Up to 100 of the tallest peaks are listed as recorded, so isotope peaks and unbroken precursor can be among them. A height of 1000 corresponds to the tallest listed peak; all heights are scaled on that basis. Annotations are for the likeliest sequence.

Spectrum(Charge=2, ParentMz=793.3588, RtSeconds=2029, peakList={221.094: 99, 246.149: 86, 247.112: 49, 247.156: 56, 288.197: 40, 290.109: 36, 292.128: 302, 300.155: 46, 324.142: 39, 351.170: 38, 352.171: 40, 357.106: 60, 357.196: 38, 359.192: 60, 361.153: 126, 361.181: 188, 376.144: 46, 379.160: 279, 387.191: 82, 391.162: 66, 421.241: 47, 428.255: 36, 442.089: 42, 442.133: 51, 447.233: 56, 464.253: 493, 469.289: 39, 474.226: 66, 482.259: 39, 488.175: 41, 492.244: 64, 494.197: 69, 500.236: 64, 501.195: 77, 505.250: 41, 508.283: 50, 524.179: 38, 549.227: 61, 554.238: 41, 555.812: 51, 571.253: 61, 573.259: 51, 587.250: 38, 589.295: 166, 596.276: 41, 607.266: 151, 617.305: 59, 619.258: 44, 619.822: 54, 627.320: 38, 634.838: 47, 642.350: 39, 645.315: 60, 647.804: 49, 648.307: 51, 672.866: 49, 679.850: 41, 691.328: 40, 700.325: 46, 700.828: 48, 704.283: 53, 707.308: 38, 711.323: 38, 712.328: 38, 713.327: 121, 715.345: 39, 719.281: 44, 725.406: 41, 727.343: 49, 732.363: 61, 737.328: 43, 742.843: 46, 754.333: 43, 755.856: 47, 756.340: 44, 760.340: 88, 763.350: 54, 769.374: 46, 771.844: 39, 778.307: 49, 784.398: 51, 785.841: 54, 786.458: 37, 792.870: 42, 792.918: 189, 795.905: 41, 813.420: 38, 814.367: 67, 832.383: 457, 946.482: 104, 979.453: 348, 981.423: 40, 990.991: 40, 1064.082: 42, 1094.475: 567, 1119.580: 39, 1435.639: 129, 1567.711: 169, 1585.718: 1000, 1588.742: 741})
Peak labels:
361.18: y3
589.30: y5
832.38: y7
979.45: y8
1094.48: y9
647.80: y11(2+)
221.09: b2
292.13: b3
379.16: b4
492.24: b5
607.27: b6
754.33: b7
700.33: y6-H2O
814.37: y7-H2O
361.15: b4-H2O
474.23: b5-H2O
464.25: a5
1585.72: parent
391.16: internal FNE
648.31: y11(2+) 13C
Possible identities:
1) YGASIDFNEEVDAR	0.99
Mods: none
Theoretical neutral mass: 1584.7056 Da
Precursor error: -1.6 ppm
Explained intensity: 48%
Bonds covered: 8 of 13
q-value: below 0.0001
Protein match: Endonuclease (CCNA_00579, A0A0H3C426)
Protein positions: 109-122
Protein's organism: Caulobacter vibrioides
Measured neutral mass: 1584.703 Da
Order not shown by the fragments: Y1-G2, N8-E9, E10-V11, D12-R14

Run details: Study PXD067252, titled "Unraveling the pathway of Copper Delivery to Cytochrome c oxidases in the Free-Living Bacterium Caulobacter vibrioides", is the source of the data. The biological source of the sample is Caulobacter vibrioides NA1000. The sample: strain: NA1000; material: whole cells. The proteins underwent trypsin digestion. Acquisition instrument: timsTOF Pro.